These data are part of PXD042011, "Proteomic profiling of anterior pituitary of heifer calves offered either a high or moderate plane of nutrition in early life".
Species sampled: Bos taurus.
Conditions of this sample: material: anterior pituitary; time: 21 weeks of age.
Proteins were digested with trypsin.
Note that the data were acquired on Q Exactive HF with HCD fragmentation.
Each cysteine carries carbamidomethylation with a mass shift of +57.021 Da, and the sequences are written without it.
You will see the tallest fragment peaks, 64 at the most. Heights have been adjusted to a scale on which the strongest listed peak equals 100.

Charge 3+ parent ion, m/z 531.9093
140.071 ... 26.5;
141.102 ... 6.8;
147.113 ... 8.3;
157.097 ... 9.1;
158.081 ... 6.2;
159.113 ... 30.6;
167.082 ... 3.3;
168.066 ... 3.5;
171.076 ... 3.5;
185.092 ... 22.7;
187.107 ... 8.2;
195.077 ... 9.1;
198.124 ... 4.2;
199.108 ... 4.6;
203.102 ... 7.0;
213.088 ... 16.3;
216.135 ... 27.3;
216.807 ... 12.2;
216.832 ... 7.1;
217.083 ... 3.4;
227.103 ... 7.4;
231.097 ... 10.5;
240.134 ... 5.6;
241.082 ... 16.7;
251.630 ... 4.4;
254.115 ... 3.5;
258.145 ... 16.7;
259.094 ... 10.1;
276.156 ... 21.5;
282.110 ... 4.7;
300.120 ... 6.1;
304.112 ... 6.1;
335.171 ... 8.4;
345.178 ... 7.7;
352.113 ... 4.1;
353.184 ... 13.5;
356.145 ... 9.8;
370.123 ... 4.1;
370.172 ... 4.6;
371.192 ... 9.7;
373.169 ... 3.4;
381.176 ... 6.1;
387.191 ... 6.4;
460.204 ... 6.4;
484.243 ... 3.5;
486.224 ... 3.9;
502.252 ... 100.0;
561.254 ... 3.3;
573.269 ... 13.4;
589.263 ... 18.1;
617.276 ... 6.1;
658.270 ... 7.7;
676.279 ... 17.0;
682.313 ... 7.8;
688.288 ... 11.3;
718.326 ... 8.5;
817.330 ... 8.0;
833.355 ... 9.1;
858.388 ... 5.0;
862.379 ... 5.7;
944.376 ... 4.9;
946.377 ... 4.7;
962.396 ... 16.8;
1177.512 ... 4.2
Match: ETSVSKEDTDPEEK
Conf.: 99%
Modified residues: none
Elemental formula: C64H104N16O31
Calculated monoisotopic mass: 1592.7053 Da
Precursor mass error: +0.5 ppm
Protein: PC4 and SFRS1-interacting protein (PSIP1, Q8MJG1)
Location: 114-127
Protein's organism: Bos taurus
Order taken from the database: E1-T2, S3-V4, S5-K6
Assignments:
- 147.113: y_1
- 276.156: y_2
- 203.102: y_3^2+
- 502.252: y_4
- 251.630: y_4^2+
- 617.276: y_5
- 718.326: y_6
- 833.355: y_7
- 962.396: y_8
- 1177.512: y_10
- 589.263: y_10^2+
- 682.313: y_12^2+
- 231.097: b_2
- 258.145: y_2-H2O
- 387.191: y_3-H2O
- 484.243: y_4-H2O
- 944.376: y_8-H2O
- 213.088: b_2-H2O
- 300.120: b_3-H2O
- 486.224: b_5-H2O
- 858.388: b_8-H2O
- 159.113: int(SV-CO)
- 187.107: int(SV)
- 198.124: int(SK-H2O)
- 199.108: int(PE-CO)
- 216.135: int(SK)
- 217.083: int(DT)
- 227.103: int(PE)
- 241.082: int(EE-H2O)
- 259.094: int(EE)
- 345.178: int(SKE)
- 356.145: int(PEE)
- 373.169: int(KED)
- 460.204: int(SKED)